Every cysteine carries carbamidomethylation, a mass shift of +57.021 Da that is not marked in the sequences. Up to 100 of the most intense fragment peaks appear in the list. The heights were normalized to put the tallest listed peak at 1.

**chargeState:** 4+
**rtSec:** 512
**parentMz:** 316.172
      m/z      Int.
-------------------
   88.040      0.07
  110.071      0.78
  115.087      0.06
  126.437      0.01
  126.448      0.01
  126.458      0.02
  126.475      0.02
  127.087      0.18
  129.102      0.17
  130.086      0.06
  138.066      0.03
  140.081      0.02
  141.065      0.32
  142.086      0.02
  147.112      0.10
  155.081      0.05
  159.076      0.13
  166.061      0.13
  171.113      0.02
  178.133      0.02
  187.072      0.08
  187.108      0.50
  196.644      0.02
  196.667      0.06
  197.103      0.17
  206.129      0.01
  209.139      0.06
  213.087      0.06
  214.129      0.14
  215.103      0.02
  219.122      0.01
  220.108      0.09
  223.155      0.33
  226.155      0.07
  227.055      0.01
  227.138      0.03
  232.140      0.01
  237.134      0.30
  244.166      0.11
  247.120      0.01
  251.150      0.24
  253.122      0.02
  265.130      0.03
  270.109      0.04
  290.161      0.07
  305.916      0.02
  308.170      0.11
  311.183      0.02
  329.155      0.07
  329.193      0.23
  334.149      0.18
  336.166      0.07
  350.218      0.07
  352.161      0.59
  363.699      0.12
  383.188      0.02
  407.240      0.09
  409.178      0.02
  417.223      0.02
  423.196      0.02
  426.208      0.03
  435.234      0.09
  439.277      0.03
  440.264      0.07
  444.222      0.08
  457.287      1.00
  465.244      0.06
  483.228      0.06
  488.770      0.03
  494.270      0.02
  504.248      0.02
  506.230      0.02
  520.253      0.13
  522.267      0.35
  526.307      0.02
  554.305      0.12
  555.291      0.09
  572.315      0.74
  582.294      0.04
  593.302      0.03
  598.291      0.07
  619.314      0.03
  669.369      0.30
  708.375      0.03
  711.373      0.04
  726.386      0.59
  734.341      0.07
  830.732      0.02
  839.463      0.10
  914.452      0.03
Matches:
* ADVHIGPDGRPK (confidence 0.99)
Modified residues: none | Monoisotopic mass: 1260.6575 Da | Protein: RRM domain-containing protein (SMACR_08294, A0A8S8ZQ09) | Neutral mass: 1260.659 Da | Order taken from the database: A1-D2, G9-R10
Peak labels:
y1: 147.112
y2: 244.166
y4: 457.287
y5: 572.315
y6: 669.369
y7: 726.386
y7^2: 363.699
y8: 839.463
y9^2: 488.770
b2: 187.072
b4: 423.196
b6: 593.302
y1-18: 129.102
y1-17: 130.086
y2-18: 226.155
y2-17: 227.138
y4-18: 439.277
y4-17: 440.264
y5-18: 554.305
y5-17: 555.291
y7-18: 708.375
a2: 159.076
GP-28 internal: 127.087
GP internal: 155.081
IG internal: 171.113
DV-28 internal: 187.108
VH-28 internal: 209.139
PD internal: 213.087
GR internal: 214.129
DV internal: 215.103
HI-28 internal: 223.155
VH internal: 237.134
HI internal: 251.150
GPD internal: 270.109
HIG internal: 308.170
GRP internal: 311.183
DGR internal: 329.155
VHI internal: 350.218
DVH internal: 352.161
VHIG internal: 407.240
PDGR internal: 426.208
DVHI internal: 465.244
immonium D: 88.040
immonium H: 110.071

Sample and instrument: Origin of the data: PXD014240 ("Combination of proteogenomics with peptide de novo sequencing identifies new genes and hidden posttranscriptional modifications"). Organism(s): Sordaria macrospora. Recorded for this sample: strain: R19027 (wild type); genotype: wild type; genome: PRJNA391581; material: mycelium; time: 7 days; medium: BMM liquid medium; method: trypsin digestion, pH 8. Proteins were digested with trypsin.